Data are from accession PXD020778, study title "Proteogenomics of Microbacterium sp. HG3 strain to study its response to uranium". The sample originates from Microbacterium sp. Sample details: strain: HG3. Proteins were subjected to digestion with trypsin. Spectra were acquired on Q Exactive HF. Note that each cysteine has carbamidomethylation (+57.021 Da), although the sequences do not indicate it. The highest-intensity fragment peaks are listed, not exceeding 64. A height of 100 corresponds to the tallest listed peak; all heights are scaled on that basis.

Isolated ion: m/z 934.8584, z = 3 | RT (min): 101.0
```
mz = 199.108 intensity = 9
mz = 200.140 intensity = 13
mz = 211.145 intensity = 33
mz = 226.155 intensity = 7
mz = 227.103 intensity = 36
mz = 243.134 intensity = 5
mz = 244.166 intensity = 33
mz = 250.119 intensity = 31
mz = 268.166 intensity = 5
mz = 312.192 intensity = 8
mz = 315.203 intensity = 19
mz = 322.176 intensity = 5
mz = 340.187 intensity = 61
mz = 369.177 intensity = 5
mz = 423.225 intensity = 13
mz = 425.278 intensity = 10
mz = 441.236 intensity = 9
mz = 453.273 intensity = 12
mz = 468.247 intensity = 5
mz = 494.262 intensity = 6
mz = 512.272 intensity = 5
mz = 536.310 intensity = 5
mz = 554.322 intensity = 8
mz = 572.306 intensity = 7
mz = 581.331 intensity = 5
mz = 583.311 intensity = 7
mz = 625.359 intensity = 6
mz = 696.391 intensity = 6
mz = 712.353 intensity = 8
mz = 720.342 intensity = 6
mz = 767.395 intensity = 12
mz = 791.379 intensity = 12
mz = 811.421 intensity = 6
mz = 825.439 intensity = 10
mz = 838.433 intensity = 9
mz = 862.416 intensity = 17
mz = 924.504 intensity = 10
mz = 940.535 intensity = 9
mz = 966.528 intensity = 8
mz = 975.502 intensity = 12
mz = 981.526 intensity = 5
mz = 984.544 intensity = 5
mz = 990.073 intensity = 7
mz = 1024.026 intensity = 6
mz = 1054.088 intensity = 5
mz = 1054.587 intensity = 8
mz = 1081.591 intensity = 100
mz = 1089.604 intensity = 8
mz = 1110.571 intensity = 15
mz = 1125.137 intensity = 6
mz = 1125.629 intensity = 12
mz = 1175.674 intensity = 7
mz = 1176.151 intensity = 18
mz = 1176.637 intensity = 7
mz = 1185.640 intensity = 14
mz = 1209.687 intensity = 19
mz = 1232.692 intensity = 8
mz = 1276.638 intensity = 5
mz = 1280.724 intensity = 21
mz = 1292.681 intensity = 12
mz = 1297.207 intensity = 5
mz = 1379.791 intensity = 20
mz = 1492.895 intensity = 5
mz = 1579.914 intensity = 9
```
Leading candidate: LPELTAAEVGELSIVAKPGLLEAADAPK
Reliability: very high
Other contenders: none in contention
Molecular formula: C126H212N30O41 | Matched intensity: 70% | Bond coverage: 19 of 27 | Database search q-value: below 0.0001 | Precursor neutral mass: 2801.553 Da
Matched peaks: 1081.591 y11+, 340.187 b3+, 227.103 int. PE, 244.166 y2+, 211.145 b2+, 1280.724 y13+, 1379.791 y14+, 315.203 y3+, 1209.687 y12+, 1110.571 b11+, 200.140 int. AK, 453.273 b4+, 1292.681 b13-H2O+, 924.504 b9+, 825.439 b8+, 425.278 a4+, 441.236 int. PELT, 199.108 int. PE-CO, 1579.914 y16+, 1054.587 y21++ 13C, 1089.604 y22++, 312.192 a3+, 554.322 b5+, 966.528 y10-H2O+, 226.155 y2-H2O+, 583.311 int. PELTAA, 572.306 y6+, 696.391 b7+, 625.359 b6+, 536.310 b5-H2O+, 984.544 y10+, 512.272 int. PELTA, 268.166 int. PGL, 1054.088 y21++, 981.526 b10+, 581.331 int. PGLLEA, 322.176 b3-H2O+, 243.134 int. EL